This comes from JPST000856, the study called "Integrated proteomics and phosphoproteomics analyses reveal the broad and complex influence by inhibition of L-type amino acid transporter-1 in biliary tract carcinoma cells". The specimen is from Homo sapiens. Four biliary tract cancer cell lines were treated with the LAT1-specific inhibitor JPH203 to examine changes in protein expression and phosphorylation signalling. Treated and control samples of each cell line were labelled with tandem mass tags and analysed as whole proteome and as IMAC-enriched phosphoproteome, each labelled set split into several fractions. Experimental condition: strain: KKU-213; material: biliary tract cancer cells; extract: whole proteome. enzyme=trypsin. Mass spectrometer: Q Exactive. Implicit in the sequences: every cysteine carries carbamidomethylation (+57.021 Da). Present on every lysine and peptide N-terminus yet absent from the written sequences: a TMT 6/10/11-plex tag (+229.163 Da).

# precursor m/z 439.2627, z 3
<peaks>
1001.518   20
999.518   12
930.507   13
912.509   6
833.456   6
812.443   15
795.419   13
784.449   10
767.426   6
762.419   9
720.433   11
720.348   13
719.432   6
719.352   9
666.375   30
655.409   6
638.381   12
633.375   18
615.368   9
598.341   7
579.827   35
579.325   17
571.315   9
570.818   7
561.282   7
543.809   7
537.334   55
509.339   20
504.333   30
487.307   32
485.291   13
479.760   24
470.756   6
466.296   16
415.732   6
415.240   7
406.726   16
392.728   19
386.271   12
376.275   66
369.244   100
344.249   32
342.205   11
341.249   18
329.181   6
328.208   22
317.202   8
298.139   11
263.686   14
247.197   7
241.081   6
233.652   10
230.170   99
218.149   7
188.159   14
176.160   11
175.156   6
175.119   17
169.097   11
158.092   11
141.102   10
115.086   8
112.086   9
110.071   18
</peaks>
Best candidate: RPAEEQK - 0.99
Formula: C51[13C]8H100N14[15N]2O17
Theoretical neutral mass: 1314.7661 Da
Precursor mass error: +0.1 ppm
Matched intensity: 45%
Cleavages seen: 6 of 6
Species: Homo sapiens
Peak labels:
376.275  y1
504.333  y2
633.375  y3
762.419  y4
833.456  y5
930.507  y6
386.271  b1
342.205  b4^2+
812.443  b5
406.726  b5^2+
470.756  b6^2+
487.307  y2-NH3
615.368  y3-H2O
466.296  b2-NH3
233.652  b2-NH3^2+
537.334  b3-NH3
666.375  b4-NH3
795.419  b5-NH3
784.449  a5
298.139  internal-PAE
112.086  imm. R-NH3
230.170  whole tag